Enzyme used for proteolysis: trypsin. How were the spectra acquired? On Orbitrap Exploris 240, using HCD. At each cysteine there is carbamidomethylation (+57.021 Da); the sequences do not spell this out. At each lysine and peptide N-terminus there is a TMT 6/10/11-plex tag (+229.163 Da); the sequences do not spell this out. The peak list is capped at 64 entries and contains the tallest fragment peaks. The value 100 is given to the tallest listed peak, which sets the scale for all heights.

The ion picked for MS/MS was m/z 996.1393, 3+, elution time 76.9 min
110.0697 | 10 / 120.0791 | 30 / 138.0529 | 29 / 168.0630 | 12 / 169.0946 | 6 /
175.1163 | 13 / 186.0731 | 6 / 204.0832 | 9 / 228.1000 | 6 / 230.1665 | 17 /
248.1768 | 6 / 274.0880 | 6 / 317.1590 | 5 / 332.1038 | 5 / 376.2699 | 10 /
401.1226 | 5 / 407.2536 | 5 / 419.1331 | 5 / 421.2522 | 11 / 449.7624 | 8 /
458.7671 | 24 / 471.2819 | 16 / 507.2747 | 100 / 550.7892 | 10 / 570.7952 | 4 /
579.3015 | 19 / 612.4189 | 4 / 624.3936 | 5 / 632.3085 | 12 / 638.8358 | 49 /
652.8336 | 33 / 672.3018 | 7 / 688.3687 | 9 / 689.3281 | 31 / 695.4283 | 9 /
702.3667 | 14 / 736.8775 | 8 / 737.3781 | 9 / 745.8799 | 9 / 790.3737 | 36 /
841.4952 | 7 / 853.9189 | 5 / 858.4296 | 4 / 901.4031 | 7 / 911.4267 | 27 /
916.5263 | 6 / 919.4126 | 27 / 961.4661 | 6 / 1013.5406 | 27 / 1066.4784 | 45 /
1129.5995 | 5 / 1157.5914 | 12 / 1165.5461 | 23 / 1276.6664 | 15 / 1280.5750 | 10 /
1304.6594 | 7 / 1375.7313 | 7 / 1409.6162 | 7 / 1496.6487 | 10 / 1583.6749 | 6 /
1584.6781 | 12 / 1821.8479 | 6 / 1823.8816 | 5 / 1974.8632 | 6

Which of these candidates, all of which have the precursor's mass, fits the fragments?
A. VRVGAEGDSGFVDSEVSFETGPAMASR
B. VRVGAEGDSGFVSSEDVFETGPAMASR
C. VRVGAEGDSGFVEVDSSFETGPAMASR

Select B (VRVGAEGDSGFVSSEDVFETGPAMASR). Per candidate, the matched b and y ions number 18 for A, 26 for B and 18 for C.

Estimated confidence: 99%
Peak labels: {"b8^2": 507.2747, "y10": 1066.4784, "y8": 790.3737, "b11^2": 652.8336, "y7": 689.3281, "immonium F": 120.0791, "y9": 919.4126, "b16^2": 911.4267, "b8": 1013.5406, "y11": 1165.5461, "b10^2": 579.3015, "intact tag": 230.1665, "a11": 1276.6664, "b12^2": 702.3667, "y1": 175.1163, "y6": 632.3085, "y15 13C": 1584.6781, "b10": 1157.5914, "b6^2": 421.2522, "y14": 1496.6487, "b9^2": 550.7892, "y12": 1280.5750, "b13-H2O^2 13C": 737.3781, "b13^2": 745.8799, "b5-NH3": 695.4283, "b13-H2O^2": 736.8775, "b7^2": 449.7624, "b11": 1304.6594, "b6": 841.4952, "y13": 1409.6162, "y7-NH3": 672.3018, "y9-H2O": 901.4031, "y15": 1583.6749, "b16": 1821.8479, "internal PA": 169.0946, "internal SED": 332.1038, "b15^2": 853.9189, "internal SSED": 419.1331, "a10": 1129.5995, "b4-NH3": 624.3936}